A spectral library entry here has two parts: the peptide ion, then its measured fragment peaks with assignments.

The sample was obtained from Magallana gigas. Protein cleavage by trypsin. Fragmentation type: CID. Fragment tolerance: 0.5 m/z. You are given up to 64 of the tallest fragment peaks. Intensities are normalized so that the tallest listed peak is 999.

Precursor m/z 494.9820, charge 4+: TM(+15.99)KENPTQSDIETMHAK
(486.21 999) = y4
(438.14 483)
(574.98 286) = b10^2
(485.35 199)
(415.47 174)
(572.01 165)
(587.38 145) = y5
(685.13 141)
(477.18 138)
(656.34 134)
(481.89 122)
(565.75 113) = b10-H2O^2
(580.32 110) = y10^2
(577.28 102) = y15^3
(482.86 100)
(571.38 96)
(602.41 95)
(453.45 92) = y12^3
(635.15 92)
(437.52 89)
(409.82 88) = b7^2
(474.35 87)
(457.00 81)
(472.48 75)
(716.38 75) = y6
(631.57 71)
(476.27 70)
(461.72 70)
(479.30 69)
(622.55 66)
(657.22 62)
(400.77 58)
(620.37 57) = b5
(438.80 53)
(566.52 53)
(488.19 50)
(335.40 49)
(655.41 48)
(603.39 47)
(516.46 45)
(359.12 45)
(475.01 44)
(462.39 43)
(401.49 42)
(570.49 42)
(514.06 39)
(468.15 38)
(294.24 38)
(626.17 38)
(478.08 37)
(386.39 36)
(759.42 36)
(451.26 35)
(470.19 34)
(465.14 34)
(387.34 34)
(480.25 33)
(487.41 33)
(466.22 33)
(473.41 33)
(679.44 32)
(601.44 32)
(392.13 32)
(355.16 31) = y3
Match probability: 99%

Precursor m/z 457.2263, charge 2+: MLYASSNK
(669.38 999) = y6
(217.17 265) = a2
(245.13 236) = b2
(506.34 173) = y5
(448.43 119) = prec-H2O^2
(447.58 105)
(435.34 104) = y4
(782.46 91) = y7
(408.20 75) = b3
(172.07 69)
(439.52 58)
(438.59 40)
(434.72 37)
(479.09 32) = b4
(670.42 31) = y6 13C
(363.05 31)
(335.21 30) = y6^2
(433.37 28)
(348.29 26) = y3
(444.72 25)
(440.35 25)
(728.45 24)
(426.58 22)
(566.17 20)
(450.51 19)
(651.40 14)
(441.42 14)
(657.62 12)
(436.11 12)
(343.39 12)
(743.38 12)
(329.25 12)
(508.05 11)
(768.49 11)
(445.49 11)
(570.36 11)
(421.50 10)
Match probability: 99%